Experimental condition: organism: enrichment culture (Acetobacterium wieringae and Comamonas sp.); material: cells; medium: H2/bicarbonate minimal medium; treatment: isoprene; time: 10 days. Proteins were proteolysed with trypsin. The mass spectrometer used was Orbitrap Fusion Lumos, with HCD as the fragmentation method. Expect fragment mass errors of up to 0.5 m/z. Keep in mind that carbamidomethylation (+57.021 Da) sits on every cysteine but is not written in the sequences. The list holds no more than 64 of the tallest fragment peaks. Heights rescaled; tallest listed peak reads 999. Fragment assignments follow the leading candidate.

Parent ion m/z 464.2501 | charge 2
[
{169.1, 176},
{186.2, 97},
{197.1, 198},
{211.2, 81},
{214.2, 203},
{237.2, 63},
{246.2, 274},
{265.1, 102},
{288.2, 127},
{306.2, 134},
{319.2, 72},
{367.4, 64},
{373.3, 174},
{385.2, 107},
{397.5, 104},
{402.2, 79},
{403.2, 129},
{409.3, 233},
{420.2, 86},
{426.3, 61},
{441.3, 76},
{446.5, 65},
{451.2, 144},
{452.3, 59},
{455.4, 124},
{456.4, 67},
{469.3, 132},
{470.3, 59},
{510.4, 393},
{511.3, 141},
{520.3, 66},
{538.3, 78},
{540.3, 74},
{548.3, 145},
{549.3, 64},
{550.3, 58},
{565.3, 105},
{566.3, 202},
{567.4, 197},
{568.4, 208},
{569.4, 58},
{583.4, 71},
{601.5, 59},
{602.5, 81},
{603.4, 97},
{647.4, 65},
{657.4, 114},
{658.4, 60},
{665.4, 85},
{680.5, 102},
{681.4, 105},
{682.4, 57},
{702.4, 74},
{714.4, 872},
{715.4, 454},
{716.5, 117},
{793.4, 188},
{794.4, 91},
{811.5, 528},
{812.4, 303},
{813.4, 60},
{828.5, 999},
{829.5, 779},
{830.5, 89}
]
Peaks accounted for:
246.2  y2
409.3  y3
510.4  y4
657.4  y5
714.4  y6
828.5  y7
214.2  b2
682.4  b6
811.5  y7-NH3
197.1  b2-NH3
665.4  b6-NH3
186.2  a2
455.4  precursor-H2O 2+
511.3  y4 isotope
658.4  y5 isotope
715.4  y6 isotope
812.4  y7-NH3 isotope
First choice: VNGFTYVK
Probability: 0.99
Also possible: none in contention
Modified residues: none
Chemical formula: C44H66N10O12
Theoretical neutral mass: 926.4862 Da
Explained intensity: 49%
Precursor neutral mass: 926.486 Da
Order taken from the database: V7-K8